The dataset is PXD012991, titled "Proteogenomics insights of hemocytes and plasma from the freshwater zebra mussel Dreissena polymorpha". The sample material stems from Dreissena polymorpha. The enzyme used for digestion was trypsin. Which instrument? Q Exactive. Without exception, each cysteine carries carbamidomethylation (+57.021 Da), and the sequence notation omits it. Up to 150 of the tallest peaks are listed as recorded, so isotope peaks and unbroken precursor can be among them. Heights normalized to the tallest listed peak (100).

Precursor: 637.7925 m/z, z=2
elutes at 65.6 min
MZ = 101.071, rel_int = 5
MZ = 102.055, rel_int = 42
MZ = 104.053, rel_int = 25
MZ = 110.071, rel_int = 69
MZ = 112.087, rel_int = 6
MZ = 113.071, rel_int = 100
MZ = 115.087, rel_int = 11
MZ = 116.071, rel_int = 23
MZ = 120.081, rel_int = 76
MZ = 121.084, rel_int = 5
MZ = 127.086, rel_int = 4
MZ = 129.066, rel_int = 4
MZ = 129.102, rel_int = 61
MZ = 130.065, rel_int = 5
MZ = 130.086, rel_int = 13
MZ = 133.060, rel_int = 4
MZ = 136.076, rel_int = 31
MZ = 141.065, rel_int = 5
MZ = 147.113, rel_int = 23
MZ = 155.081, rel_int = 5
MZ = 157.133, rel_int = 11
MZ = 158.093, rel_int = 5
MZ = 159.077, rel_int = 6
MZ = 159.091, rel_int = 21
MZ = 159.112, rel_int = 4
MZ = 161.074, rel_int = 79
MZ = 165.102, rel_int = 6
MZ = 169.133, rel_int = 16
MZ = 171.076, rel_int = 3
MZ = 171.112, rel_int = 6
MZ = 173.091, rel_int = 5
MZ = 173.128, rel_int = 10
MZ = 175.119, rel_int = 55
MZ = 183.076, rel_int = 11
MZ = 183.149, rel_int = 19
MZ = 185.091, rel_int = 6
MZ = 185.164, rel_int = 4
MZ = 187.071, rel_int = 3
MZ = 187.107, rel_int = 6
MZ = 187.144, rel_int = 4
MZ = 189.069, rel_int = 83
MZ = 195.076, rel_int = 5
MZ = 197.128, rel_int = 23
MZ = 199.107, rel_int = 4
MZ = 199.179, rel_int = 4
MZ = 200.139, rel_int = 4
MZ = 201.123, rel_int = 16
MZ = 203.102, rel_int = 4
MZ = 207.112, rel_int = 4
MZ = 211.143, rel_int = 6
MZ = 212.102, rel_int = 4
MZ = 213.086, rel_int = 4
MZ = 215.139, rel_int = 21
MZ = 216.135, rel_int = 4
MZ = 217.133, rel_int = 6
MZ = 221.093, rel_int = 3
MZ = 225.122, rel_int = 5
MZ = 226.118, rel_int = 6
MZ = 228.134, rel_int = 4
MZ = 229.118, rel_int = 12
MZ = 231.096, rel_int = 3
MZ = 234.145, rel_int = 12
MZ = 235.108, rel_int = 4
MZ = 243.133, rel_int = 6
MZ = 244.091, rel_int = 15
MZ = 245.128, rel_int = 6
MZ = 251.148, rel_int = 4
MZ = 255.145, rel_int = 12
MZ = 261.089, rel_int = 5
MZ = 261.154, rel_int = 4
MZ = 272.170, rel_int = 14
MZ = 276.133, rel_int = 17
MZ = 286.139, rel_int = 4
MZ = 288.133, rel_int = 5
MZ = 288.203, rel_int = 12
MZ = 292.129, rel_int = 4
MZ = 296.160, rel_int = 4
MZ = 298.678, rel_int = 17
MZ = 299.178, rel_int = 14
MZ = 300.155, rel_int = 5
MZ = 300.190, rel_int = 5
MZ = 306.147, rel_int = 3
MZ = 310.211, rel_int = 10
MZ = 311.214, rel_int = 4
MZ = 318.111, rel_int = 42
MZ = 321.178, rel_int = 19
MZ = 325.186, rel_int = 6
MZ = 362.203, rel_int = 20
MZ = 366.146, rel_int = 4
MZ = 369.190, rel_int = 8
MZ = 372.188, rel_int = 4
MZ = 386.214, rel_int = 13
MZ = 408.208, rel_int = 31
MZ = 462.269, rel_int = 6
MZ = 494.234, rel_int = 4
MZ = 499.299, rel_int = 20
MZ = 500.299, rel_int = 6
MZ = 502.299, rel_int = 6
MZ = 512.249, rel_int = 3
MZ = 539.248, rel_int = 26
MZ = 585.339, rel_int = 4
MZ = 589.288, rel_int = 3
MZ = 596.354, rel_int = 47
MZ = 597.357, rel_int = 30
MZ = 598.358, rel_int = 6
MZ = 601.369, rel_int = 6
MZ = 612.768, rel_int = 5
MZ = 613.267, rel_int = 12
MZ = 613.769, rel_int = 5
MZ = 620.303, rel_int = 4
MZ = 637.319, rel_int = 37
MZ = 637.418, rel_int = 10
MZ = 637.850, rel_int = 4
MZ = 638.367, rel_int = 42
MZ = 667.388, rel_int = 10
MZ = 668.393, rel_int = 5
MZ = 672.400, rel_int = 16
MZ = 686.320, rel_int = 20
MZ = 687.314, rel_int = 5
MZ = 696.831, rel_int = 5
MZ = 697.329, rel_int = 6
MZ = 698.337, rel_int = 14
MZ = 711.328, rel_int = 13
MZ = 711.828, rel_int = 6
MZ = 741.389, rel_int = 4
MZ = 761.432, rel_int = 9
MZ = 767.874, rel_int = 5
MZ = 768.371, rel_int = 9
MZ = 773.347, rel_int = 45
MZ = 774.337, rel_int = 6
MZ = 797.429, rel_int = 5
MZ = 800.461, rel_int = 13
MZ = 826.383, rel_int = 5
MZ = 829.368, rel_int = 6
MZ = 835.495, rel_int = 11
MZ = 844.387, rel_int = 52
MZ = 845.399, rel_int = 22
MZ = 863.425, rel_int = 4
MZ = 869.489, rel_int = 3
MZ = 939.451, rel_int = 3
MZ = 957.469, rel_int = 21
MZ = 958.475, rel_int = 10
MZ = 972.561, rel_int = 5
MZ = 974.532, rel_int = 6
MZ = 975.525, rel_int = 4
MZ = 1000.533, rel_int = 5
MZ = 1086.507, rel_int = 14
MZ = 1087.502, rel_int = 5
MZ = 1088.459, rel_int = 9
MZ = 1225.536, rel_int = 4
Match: GMELASFMSSSK
P(correct): 0.99
Other candidates: none found
Chemical formula: C53H87N13O19S2 | Share of listed intensity explained: 35% | Backbone bonds with an ion: 10 of 11 | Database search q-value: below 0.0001 | Protein match: alanine transaminase (DPMN_092291, A0A9D4R0U8) | Location: 314-325 | Taxon: Dreissena polymorpha | Measured neutral mass: 1273.570 Da | Residues whose order the peaks leave open: G1-M2
Peak identities: y1 +K 147.113; y2 +S 234.145; y3 +S 321.178; y4 +S 408.208; y5 +M 539.248; y6 +F 686.320; y7 +S 773.347; y8 +A 844.387; y9 +L 957.469; y10 +E 1086.507; b2 +GM 189.069; b3 +E 318.111; y1-18 129.102; y1-17 130.086; y2-18 216.135; y9-18 939.451; a2 161.074; internal-SFM 366.146; immonium E 102.055; immonium M 104.053; immonium F 120.081; immonium F isotope 121.084; y9 isotope 958.475; y10 isotope 1087.502